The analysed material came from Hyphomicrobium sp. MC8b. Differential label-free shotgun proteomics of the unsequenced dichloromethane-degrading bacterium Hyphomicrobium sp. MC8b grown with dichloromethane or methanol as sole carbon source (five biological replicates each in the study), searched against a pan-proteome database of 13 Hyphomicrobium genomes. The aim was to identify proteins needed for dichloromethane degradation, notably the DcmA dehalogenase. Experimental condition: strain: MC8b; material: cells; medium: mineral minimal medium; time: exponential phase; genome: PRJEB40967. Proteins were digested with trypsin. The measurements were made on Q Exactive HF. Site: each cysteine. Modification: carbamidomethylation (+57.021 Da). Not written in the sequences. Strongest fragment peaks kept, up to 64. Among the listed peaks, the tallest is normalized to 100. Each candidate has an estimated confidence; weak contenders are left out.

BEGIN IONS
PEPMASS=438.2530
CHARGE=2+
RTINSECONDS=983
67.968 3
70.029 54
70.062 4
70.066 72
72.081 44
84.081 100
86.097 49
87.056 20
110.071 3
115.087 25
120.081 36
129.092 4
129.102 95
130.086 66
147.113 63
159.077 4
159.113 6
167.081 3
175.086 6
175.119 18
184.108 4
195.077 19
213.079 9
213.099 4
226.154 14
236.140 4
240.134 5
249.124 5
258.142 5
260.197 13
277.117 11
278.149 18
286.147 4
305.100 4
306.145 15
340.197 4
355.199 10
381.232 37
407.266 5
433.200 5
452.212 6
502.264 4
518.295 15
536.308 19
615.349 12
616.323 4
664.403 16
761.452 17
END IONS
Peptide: NPKEFLK (99%)
Modified residues: none | Molecular formula: C41H66N10O11 | Precursor mass error: +0.2 ppm | Explained intensity: 75% | Protein match: 2-keto-4-pentenoate hydratase/2-oxohepta-3-ene-1,7-dioic acid hydratase (Catechol pathway) (SAMN04488557_2776, A0A1I7NQ31) | Location: 252-258 | Residues the ladder does not order: none
Assigned peaks: 147.113: y1 | 260.197: y2 | 407.266: y3 | 536.308: y4 | 664.403: y5 | 761.452: y6 | 381.232: y6²⁺ | 340.197: b3 | 129.102: y1-H2O | 130.086: y1-NH3 | 518.295: y4-H2O | 195.077: b2-NH3 | 452.212: b4-NH3 | 87.056: a1 | 184.108: a2 | 226.154: int(PK) | 240.134: int(KE-H2O) | 249.124: int(EF-CO) | 258.142: int(KE) | 277.117: int(EF) | 355.199: int(PKE) | 502.264: int(PKEF) | 615.349: int(PKEFL) | 70.066: immonium P | 84.081: immonium K-NH3 | 86.097: immonium L/I | 120.081: immonium F